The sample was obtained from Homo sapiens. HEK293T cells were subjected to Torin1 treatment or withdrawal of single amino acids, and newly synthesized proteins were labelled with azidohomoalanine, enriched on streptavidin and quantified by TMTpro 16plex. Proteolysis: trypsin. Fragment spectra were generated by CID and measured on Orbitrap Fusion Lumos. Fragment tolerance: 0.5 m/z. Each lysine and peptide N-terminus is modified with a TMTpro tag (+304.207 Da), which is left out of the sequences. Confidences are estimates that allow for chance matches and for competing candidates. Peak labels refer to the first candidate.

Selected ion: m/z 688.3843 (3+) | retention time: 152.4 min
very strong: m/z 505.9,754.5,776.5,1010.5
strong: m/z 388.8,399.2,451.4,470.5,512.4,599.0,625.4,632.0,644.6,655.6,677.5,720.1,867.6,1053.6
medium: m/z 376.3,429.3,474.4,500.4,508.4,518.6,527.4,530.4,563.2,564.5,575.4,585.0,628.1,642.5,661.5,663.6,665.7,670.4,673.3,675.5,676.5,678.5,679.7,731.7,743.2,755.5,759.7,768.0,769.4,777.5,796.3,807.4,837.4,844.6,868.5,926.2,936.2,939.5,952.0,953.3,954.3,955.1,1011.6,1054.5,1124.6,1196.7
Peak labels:
399.2  y3 +SHR
512.4  y4 +I
625.4  y5 +L
754.5  y6 +E
867.6  y7 +L
1053.6  y8 +W
527.4  y8(2+)
1124.6  y9 +A
644.6  y10(2+) +Y
796.3  y13(2+) +GFV
844.6  y14(2+) +P
376.3  b1 +A
530.4  b3 +PG
677.5  b4 +F
939.5  b6 +VY
1010.5  b7 +A
505.9  b7(2+)
1196.7  b8 +W
599.0  b8(2+)
655.6  b9(2+) +L
720.1  b10(2+) +E
936.2  b14-18(2+)
776.5  b5 or b11(2+)
678.5  b4 iso1
755.5  y6 iso1
868.5  y7 iso1
1011.6  b7 iso1
1054.5  y8 iso1
Hits:
* APGFVYAWLELISHR	0.99
Modifications: only the fixed ones
Precursor mass error: -0.7 ppm
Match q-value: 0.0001
Protein match: CCR4-NOT transcription complex subunit 1 (CNOT1, A5YKK6)
Residues: 2031-2045
Order not fixed by the main ion series: S13-R15